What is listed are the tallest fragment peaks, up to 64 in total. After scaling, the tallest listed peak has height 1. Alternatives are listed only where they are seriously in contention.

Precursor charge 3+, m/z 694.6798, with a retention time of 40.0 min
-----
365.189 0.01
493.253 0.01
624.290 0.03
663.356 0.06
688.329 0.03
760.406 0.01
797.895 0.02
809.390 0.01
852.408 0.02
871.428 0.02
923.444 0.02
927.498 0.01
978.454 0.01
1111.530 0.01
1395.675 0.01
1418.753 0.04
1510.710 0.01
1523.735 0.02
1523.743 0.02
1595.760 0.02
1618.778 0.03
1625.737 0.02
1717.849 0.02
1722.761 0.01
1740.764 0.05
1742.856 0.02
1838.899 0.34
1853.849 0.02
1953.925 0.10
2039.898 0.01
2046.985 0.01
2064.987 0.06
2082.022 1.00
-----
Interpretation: KDPFATVRPMMTQDVMSK
Posterior probability: 90%
Modifications: none
Explained intensity: 74%
Backbone bonds with an ion: 7 of 17
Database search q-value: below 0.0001
Measured neutral mass: 2081.018 Da
Order not shown by the fragments: T6-D14, M16-K18
Identified fragments: 365.19 [y_3] | 797.90 [y_14++] | 871.43 [y_15++] | 1523.74 [y_13] | 1618.78 [b_14] | 1717.85 [b_15] | 1838.90 [y_16] | 1953.93 [y_17] | 2082.02 [prec]

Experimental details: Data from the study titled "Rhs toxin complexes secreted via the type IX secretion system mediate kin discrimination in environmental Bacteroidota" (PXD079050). Material from Chryseobacterium nematophagum was analysed. Sample conditions: material: culture supernatant (secreted proteins); genotype: wild type; time: overnight culture; extract: TCA precipitation. The protein sample was treated with trypsin for digestion. The instrument used was timsTOF HT.